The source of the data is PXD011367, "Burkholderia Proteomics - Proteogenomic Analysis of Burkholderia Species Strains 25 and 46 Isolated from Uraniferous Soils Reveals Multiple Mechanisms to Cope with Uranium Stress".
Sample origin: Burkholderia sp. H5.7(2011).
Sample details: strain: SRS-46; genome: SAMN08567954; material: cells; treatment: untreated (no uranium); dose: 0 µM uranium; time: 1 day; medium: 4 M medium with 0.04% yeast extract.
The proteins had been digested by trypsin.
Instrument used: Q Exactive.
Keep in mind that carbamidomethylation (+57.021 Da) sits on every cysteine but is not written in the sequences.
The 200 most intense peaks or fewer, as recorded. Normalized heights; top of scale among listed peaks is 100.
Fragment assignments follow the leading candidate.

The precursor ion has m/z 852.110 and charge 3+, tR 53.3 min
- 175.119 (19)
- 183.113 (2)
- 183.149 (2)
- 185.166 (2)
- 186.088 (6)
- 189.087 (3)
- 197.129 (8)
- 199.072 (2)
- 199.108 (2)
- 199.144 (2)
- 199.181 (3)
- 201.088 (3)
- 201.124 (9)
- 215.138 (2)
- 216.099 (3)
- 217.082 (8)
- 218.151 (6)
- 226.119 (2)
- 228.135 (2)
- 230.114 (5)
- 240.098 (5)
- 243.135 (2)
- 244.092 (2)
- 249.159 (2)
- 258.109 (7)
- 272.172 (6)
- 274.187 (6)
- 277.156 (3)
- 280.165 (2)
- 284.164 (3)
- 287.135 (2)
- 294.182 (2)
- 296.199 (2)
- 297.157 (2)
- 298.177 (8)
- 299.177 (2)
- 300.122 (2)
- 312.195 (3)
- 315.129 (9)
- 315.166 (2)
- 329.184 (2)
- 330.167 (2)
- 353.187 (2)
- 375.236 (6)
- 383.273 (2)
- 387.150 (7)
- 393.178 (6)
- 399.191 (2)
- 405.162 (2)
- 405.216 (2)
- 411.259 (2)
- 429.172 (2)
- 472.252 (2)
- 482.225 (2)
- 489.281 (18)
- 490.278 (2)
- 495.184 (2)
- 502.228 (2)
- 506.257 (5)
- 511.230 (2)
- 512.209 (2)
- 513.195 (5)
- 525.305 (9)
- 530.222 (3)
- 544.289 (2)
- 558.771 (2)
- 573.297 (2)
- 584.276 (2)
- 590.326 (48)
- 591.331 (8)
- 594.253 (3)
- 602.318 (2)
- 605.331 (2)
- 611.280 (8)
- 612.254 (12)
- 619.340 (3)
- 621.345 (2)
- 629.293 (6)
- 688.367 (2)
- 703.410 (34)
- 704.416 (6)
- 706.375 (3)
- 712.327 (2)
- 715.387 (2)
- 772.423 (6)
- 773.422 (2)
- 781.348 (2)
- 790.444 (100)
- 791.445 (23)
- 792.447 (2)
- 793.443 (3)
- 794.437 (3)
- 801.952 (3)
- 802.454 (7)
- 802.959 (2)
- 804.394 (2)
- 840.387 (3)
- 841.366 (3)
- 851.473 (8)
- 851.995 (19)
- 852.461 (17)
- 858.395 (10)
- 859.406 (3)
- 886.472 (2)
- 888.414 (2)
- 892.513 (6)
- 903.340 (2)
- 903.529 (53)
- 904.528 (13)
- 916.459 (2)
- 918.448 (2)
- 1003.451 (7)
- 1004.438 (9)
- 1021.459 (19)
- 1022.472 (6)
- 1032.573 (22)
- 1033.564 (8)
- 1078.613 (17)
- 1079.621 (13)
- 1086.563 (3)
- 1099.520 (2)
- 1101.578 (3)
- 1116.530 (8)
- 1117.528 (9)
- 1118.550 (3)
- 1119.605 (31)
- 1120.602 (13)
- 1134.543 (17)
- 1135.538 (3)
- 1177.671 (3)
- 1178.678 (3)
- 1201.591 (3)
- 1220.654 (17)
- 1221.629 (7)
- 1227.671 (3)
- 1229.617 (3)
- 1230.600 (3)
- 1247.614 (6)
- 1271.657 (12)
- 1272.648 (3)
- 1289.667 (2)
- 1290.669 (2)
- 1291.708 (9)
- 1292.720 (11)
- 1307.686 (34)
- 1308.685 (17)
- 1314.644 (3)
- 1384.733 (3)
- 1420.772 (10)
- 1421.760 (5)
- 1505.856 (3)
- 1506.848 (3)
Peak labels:
- 175.12: y_1
- 183.11: TV-H2O internal
- 186.09: b_3
- 189.09: ST internal
- 199.07: SE-H2O internal
- 201.09: AE internal
- 201.12: TV internal
- 215.14: LT internal
- 216.10: NT internal
- 217.08: SE internal
- 230.11: TQ internal
- 240.10: GAE-H2O internal
- 243.14: EI internal
- 244.09: EN internal
- 249.16: YL-CO internal
- 258.11: GAE internal
- 274.19: y_2
- 277.16: YL internal
- 287.14: a_4
- 297.16: NTV-H2O internal
- 315.13: b_4
- 315.17: NTV internal
- 329.18: VTQ internal
- 330.17: SEI internal
- 375.24: y_3
- 393.18: TQY internal
- 405.16: STSE internal
- 405.22: QYL internal
- 429.17: b_5
- 472.25: y_4-NH3
- 489.28: y_4
- 502.23: a_6
- 512.21: b_6-H2O
- 513.20: b_6-NH3
- 530.22: b_6
- 573.30: y_5-NH3
- 590.33: y_5
- 591.33: y_5 M+1
- 602.32: y_11-NH3(2+)
- 611.28: b_7-H2O
- 629.29: b_7
- 703.41: y_6
- 704.42: y_6 M+1
- 712.33: b_8-H2O
- 772.42: y_7-H2O
- 773.42: y_7-H2O M+1
- 790.44: y_7
- 791.45: y_7 M+1
- 792.45: y_7 M+2
- 840.39: b_9-H2O
- 841.37: b_9-NH3
- 858.40: b_9
- 903.53: y_8
- 904.53: y_8 M+1
- 1003.45: b_10-H2O
- 1004.44: b_10-NH3
- 1021.46: b_10
- 1032.57: y_9
- 1116.53: b_11-H2O
- 1117.53: b_11-NH3
- 1119.61: y_10
- 1120.60: y_10 M+1
- 1134.54: b_11
- 1135.54: b_11 M+1
- 1220.65: y_11
- 1229.62: b_12-H2O
- 1230.60: b_12-NH3
- 1247.61: b_12
- 1289.67: y_12-H2O
- 1290.67: y_12-H2O M+1
- 1307.69: y_12
- 1308.69: y_12 M+1
- 1420.77: y_13
Peptide candidates:
  GGAENTVTQYLISTSEISLTNTVR (0.99)
Calculated mass: 2553.2922 Da | Intensity explained: 68% | Cleavages seen: 20 of 23 | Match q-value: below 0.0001 | Neutral mass: 2553.308 Da | Residues whose order the peaks leave open: G1-A3, T8-Q9
Likely co-fragmented peptide: VPTINVSVVDLSFIAK [z=2] - b_2 197.13, y_2 218.15, b_3 298.18, b_4 411.26, b_5 525.31, y_7 793.44, y_8 892.51, y_10 1078.61, y_14 1505.86